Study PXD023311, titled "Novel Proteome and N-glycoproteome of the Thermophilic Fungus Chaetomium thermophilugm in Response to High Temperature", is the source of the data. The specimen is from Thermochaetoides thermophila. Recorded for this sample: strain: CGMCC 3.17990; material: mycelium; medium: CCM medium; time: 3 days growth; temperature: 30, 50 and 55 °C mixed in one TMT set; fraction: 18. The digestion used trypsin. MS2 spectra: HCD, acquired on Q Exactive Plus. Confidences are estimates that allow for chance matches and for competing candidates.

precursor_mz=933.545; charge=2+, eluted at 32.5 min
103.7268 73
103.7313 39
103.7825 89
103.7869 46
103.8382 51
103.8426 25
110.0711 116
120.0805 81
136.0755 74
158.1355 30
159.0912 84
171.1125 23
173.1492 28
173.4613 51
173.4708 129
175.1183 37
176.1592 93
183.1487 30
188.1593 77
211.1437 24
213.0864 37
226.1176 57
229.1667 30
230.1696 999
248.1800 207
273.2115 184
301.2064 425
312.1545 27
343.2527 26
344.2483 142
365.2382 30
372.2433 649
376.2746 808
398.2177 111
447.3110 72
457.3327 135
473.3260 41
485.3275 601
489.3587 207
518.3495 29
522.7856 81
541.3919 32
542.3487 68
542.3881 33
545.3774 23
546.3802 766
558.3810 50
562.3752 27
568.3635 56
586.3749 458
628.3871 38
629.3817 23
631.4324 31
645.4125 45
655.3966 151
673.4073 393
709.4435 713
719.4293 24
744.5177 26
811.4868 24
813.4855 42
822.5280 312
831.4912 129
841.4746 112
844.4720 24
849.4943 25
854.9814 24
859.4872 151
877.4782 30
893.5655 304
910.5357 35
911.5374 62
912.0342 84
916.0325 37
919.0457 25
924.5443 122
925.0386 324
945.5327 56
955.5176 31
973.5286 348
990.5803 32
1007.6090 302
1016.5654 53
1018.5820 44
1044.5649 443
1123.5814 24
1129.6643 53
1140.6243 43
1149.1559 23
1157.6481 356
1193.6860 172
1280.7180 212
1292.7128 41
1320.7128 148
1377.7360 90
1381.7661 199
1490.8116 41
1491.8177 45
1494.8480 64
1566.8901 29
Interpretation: [+229.1629]-AALTSWNALYGLK[+229.1629]
Estimated confidence: 99%
Alternatives: n/a
Share of listed intensity explained: 81%; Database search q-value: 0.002; Protein match: Alcohol dehydrogenase-like protein (CTHT_0049370, G0SB93); Observed mass: 1865.075 Da; Residues whose order the peaks leave open: none
Explained peaks: tag ion (230.1696), y1 (376.2746), y3 (546.3802), y4 (709.4435), b2 (372.2433), b3 (485.3275), b4 (586.3749), b8 (1044.5649), b1 (301.2064), b5 (673.4073), b9 (1157.6481), b7 (973.5286), p-NH3(2+) (925.0386), y5 (822.5280), y6 (893.5655), y7 (1007.6090), y9 (1280.7180), y2 (489.3587), y10 (1381.7661), a1 (273.2115), y8 (1193.6860), b6 (859.4872), b5-H2O (655.3966), b10 (1320.7128), a2 (344.2483), a3 (457.3327), a6 (831.4912), p-H2O(2+) (924.5443), b6-H2O (841.4746), b11 (1377.7360), imm. W (159.0912), imm. Y (136.0755), y11 (1494.8480), a7 (945.5327), b4-H2O (568.3635), a8 (1016.5654), a4 (558.3810), a5 (645.4125), b12 isotope (1491.8177), b9-NH3 (1140.6243), b12 (1490.8116), a10 (1292.7128), y7-NH3 (990.5803), b7-H2O (955.5176), int(GL) (171.1125)